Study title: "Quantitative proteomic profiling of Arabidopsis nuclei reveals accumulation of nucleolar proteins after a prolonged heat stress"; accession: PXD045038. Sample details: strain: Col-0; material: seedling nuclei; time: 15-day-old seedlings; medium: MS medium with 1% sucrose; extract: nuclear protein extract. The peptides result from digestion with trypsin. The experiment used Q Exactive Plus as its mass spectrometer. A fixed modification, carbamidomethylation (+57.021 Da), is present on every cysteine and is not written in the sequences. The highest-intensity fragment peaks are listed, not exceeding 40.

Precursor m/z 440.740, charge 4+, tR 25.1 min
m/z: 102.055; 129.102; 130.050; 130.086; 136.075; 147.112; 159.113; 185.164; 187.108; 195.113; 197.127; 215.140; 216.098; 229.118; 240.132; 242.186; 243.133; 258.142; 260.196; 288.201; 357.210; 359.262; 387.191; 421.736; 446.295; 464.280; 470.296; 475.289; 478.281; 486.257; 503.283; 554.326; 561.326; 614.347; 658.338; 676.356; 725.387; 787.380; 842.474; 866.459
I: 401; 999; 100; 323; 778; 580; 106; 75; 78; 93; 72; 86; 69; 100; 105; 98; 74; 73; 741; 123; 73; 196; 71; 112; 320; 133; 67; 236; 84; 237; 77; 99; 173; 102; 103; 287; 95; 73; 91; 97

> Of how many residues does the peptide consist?
Peptide length = 15 residues.

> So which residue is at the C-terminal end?
Lysine [K].

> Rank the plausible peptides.
* KEEVKVEIEDDSVLK (0.99)

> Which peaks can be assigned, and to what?
| m/z | ion |
|---|---|
| 147.11 | y1 |
| 260.20 | y2 |
| 359.26 | y3 |
| 446.30 | y4 |
| 561.33 | y5 |
| 676.36 | y6 |
| 258.14 | b2 |
| 387.19 | b3 |
| 486.26 | b4 |
| 614.35 | b5 |
| 357.21 | b6 2+ |
| 842.47 | b7 |
| 421.74 | b7 2+ |
| 478.28 | b8 2+ |
| 129.10 | y1-H2O |
| 130.09 | y1-NH3 |
| 242.19 | y2-H2O |
| 215.14 | y4-NH3 2+ |
| 658.34 | y6-H2O |
| 787.38 | y7-H2O |
| 240.13 | b2-H2O |
| 159.11 | int SV-CO |
| 187.11 | int SV |
| 229.12 | int EV |
| 243.13 | int EI |
| 470.30 | int KVEI |
| 102.06 | immonium E |

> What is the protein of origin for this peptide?
17.8 kDa class I heat shock protein (HSP17.8, Q9LNW0), residues 70 to 84; the same sequence is also encoded elsewhere (other genes: 3).